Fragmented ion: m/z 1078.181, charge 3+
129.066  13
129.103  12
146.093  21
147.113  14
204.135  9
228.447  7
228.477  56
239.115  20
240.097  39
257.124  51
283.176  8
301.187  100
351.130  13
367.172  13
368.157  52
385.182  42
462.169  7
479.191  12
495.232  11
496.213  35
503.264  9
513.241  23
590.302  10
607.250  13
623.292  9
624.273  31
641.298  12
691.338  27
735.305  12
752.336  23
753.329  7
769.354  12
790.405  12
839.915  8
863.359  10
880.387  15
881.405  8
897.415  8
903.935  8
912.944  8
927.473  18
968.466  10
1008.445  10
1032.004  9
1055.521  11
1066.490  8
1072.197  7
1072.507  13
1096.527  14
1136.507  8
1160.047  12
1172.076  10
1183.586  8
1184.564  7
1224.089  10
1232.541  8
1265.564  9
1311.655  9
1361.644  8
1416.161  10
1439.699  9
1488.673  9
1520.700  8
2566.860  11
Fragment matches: y1-H2O 129.103; y1 147.113; y2 204.135; b2-H2O 239.115; b2-NH3 240.097; b2 257.124; y3-H2O 283.176; y3 301.187; b3-H2O 367.172; b3-NH3 368.157; b3 385.182; b4-H2O 495.232; b4-NH3 496.213; y4 503.264; b4 513.241; y5 590.302; b5-H2O 623.292; b5-NH3 624.273; b5 641.298; y6 691.338; b6-NH3 752.336; b6 769.354; y7 790.405; y14-NH3^2 839.915; b7-NH3 880.387; b7 897.415; y15-NH3^2 903.935; y8 927.473; b8-NH3 1008.445; y17-NH3^2 1032.004; y9 1055.521; parent-NH3^3 1072.507; b9-NH3 1136.507; y19-NH3^2 1160.047; y10 1183.586; y20-NH3^2 1224.089; y11 1311.655; y23-NH3^2 1416.161; y12 1439.699; b12-NH3 1520.700
Proposed sequence: QQQQQQQQQQQQQQQQQQHVTSW(ox)PGK - probable
Formula: C132H206N48O48 | Explained intensity: 72% | Source protein: Vascular endothelial zinc finger 1 (VEZF1, Q14119) | Location: 337-362 | Observed mass: 3231.521 Da | Order not shown by the fragments: none

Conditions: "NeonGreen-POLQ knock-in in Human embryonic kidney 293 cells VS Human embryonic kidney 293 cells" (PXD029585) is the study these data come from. Species of origin: Homo sapiens. Pull-down of endogenously NeonGreen-tagged DNA polymerase theta (Polθ) from nuclear extracts of HEK-293T knock-in cells to identify its binding partners, compared with the same beads incubated in extracts of untagged parental HEK cells. The study addresses how Polθ repairs DNA double-strand breaks in mitosis and interacts with homologous recombination proteins; three independent experiments were analysed. Protease: trypsin. The measurements used Orbitrap Exploris 480 as the mass spectrometer and HCD for fragmentation.